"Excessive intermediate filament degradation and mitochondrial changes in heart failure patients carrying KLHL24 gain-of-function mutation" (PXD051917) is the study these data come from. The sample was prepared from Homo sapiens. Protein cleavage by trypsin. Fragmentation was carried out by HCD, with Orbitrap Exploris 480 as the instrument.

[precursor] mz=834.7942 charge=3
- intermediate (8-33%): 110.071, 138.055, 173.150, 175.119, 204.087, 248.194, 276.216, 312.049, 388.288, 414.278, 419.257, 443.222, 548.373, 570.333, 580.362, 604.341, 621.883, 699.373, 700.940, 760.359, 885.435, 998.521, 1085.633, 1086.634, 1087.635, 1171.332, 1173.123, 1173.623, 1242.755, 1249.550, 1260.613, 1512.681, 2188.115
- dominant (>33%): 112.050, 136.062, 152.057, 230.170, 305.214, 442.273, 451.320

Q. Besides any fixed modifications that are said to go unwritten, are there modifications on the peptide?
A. Yes. To be listed: a TMTpro tag on the N-terminus, a TMTpro tag on K11 and a TMTpro tag on K13.

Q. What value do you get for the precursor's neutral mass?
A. 2501.361 Da; that is (m/z − 1.00728) times 3.

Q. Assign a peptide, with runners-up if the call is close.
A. [+304.2071]-HQEGEIFDTEK[+304.2071]EK[+304.2071]
Assignment confidence: very high

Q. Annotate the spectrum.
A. {"y1": 451.320, "y2": 580.362, "y5": 1242.755, "y5++": 621.883, "b1": 442.273, "b2": 570.333, "b3": 699.373, "b5": 885.435, "b5++": 443.222, "b6": 998.521, "b8": 1260.613, "a1": 414.278, "H immonium": 110.071, "intact tag": 305.214}

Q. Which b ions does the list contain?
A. b1, b2, b3, b5, b6 and b8.

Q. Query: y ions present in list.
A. y1, y2 and y5.

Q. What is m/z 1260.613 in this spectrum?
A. m/z 1260.613 = b8; the first 8 residues (HQEGEIFD), charge 1+.

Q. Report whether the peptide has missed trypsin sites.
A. Total missed: 1 (after K11).